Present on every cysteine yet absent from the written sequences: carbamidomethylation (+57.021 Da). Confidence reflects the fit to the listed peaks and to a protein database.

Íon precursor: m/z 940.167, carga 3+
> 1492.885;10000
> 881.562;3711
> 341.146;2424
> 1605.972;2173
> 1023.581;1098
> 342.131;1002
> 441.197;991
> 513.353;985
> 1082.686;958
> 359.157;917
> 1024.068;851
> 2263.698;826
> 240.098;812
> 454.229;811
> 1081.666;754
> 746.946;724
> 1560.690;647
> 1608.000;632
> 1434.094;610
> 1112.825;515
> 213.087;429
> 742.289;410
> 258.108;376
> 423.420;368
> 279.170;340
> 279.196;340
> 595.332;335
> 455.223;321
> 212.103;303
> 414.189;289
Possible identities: {"[+42.0106]-SQTLDDAPDEVLPSNLSLPASIPLKR": "90%"}
Intensity explained: 78% | Cleavages seen: 8 of 25 | Protein: SUMO ligase (MMS21, A0A1D8PKF6) | Neutral mass: 2817.479 Da
Explained peaks:
1492.885  y14
881.562  y8
341.146  b3-H2O
1605.972  y15
1023.581  y19++
342.131  b3-NH3
441.197  PDEV internal
513.353  y4
359.157  b3
240.098  b2-H2O
454.229  b4-H2O
1081.666  y10
746.946  y14++
213.087  PD internal
258.108  b2

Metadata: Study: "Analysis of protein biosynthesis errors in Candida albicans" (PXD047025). Sample source (organism): Candida albicans. Conditions of this sample: strain: T0; genotype: wild type; material: cells; medium: YPD; time: exponential phase (OD 1.0-1.5). The digest was prepared with trypsin. Instrument | Q Exactive.